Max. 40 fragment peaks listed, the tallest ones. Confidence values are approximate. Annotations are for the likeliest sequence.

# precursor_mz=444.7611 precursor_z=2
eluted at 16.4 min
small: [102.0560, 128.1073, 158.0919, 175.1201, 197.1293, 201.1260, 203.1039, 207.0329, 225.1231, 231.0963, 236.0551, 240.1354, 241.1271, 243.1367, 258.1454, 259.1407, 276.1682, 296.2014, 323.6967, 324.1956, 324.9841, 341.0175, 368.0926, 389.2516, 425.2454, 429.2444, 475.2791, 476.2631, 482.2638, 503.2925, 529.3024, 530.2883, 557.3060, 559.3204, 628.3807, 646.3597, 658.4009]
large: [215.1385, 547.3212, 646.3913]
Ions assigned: 547.3212 (y5); 646.3913 (y6); 215.1385 (a2); 243.1367 (b2); 276.1682 (y2); 389.2516 (y3); 175.1201 (y1); 259.1407 (y2-NH3); 425.2454 (b4-H2O); 324.1956 (b3-H2O); 158.0919 (y1-NH3); 240.1354 (internal VTG-H2O); 102.0560 (a1); 225.1231 (b2-H2O); 201.1260 (internal VT); 323.6967 (y6++); 530.2883 (y5-NH3); 628.3807 (y6-H2O); 482.2638 (b5-H2O); 429.2444 (y4-NH3); 258.1454 (internal VTG)
Ranked matches:
1. ELVTGLTR 99%
Modified residues: none
Molecular formula: C38H69N11O13
Explained intensity: 72%
Bond coverage: 5 of 7
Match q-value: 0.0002
Neutral mass: 887.508 Da

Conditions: Sauton medium cultures; culture filtrate and cell lysate separated by SDS-PAGE; 40 and 60 kDa bands excised, reduced, alkylated, in-gel trypsin digestion; nanoLC on TripleTOF 5600+ in data-dependent mode. Protein digestion was performed with trypsin. Instrument | TripleTOF 5600.